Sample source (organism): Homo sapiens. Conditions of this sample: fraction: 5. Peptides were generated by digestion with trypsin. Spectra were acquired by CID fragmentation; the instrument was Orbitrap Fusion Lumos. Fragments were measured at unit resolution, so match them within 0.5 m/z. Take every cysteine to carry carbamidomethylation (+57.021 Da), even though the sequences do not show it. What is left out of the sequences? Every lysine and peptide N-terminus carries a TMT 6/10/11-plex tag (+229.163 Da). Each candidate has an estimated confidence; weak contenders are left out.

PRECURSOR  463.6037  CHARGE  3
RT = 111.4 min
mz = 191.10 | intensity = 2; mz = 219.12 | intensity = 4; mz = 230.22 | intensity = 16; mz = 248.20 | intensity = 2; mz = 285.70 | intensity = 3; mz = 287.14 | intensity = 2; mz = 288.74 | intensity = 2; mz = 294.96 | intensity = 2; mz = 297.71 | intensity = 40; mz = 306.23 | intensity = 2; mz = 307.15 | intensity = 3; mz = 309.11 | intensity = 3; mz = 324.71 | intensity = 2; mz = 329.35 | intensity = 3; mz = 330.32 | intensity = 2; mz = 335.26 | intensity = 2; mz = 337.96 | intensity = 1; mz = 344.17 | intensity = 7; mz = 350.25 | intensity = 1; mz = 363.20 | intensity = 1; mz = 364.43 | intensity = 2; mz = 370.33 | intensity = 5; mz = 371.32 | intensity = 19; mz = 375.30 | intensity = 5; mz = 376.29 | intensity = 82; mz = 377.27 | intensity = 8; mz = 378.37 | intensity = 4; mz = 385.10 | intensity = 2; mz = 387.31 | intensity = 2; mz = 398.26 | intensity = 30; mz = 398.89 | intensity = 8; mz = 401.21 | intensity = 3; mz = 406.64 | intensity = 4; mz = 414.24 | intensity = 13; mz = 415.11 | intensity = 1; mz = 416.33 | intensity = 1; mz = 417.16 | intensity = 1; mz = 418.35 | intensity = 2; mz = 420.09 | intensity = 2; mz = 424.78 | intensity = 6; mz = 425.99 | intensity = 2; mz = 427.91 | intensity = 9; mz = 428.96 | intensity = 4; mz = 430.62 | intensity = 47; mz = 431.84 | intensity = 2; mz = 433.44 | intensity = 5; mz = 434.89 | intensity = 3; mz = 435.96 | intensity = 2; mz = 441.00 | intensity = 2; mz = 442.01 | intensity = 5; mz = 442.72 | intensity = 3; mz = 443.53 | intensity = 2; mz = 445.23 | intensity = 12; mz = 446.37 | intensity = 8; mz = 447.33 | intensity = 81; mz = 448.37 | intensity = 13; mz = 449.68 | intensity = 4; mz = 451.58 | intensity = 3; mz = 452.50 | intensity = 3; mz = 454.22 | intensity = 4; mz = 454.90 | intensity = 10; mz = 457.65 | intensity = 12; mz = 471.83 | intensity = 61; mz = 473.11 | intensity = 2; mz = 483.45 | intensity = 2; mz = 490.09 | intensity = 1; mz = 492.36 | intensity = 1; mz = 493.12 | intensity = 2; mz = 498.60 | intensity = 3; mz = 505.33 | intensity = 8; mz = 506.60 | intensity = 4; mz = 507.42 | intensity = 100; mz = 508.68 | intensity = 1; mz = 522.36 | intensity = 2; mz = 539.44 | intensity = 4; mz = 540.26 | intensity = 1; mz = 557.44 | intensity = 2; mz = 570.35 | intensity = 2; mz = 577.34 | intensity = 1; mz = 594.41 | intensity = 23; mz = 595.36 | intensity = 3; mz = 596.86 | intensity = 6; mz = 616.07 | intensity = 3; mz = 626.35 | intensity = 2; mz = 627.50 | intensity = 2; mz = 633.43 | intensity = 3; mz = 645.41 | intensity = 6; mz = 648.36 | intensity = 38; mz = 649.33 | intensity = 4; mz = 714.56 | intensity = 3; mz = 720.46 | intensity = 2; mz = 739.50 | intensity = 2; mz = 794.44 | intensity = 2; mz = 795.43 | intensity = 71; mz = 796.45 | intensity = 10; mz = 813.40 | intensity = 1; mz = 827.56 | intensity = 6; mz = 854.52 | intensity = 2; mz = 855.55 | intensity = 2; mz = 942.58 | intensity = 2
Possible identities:
  EFAAFFAK (0.99)
Modified residues: only the fixed ones
Molecular formula: C63[13C]8H103N11[15N]2O15
Monoisotopic mass: 1387.7906 Da
Share of listed intensity explained: 64%
Backbone bonds with an ion: 4 of 7
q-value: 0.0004
Protein's organism: Homo sapiens
Neutral mass: 1387.789 Da
Annotated peaks:
- y3^2, 297.71
- y4^2, 371.32
- y1, 376.29
- y1 isotope, 377.27
- b5^2, 398.26
- y2, 447.33
- y2 isotope, 448.37
- p-18^3, 457.65
- b6^2, 471.83
- b7^2, 507.42
- y3, 594.41
- y3 isotope, 595.36
- b4, 648.36
- b4 isotope, 649.33
- b5, 795.43
- b5 isotope, 796.45
- b6, 942.58